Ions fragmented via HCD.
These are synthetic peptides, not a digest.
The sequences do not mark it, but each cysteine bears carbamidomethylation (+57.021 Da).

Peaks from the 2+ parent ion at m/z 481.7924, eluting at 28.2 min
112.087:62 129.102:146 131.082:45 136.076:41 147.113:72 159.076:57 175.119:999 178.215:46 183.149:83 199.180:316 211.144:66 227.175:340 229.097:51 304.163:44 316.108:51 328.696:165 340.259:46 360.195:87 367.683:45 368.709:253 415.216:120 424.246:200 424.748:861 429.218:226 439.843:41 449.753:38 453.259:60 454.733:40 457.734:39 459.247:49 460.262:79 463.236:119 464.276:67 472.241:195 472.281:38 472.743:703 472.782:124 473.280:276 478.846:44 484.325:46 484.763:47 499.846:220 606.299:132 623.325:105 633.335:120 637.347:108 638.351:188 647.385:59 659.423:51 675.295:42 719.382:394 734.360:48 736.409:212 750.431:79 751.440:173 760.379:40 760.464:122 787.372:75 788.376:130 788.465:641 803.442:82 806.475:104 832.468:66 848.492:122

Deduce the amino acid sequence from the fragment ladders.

Precursor at m/z 481.7924 and 2+, hence neutral mass 961.570 Da.

y series, C-terminal residue first, counted from water plus a proton (19.018):
y1 175.119: +156.101 = R
y2 304.163: +129.044 = E
y3 460.262: +156.099 = R
y4 623.325: +163.063 = Y
y5 736.409: +113.084 = L/I
From the final y ion to the full peptide (MH+): 226.17 = a gap consistent with L/I + L/I

b ions, from the N-terminus, starting at a proton (1.007):
b2 227.175: +226.168 = a gap consistent with L/I + L/I
b3 340.259: +113.084 = L/I
b5 659.423: +319.164 = a gap that fits R + Y (order open)
b6 788.465: +129.042 = E
Gap from the last b ion to MH+ - H2O: 156.10 = R

These singly charged ions give only part of the sequence: (226.168 Da)LYRER. L is written for L/I.

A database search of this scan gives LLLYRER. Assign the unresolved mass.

- LL: calculated 226.168, observed 226.168
Peptide mass: 961.571 Da (calculated).

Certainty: very likely
Peak assignments: 175.119 = y(1); 788.465 = b(6); 719.382 = y(5)-17; 227.175 = b(2); 199.180 = a(2); 473.280 = prec-17^2; 368.709 = y(5)^2; 736.409 = y(5); 606.299 = y(4)-17; 472.782 = prec-18^2; 623.325 = y(4); 360.195 = y(5)-17^2; 460.262 = y(3); 832.468 = y(6)-17; 112.087 = imm. R-17; 659.423 = b(5); 340.259 = b(3); 304.163 = y(2); 136.076 = imm. Y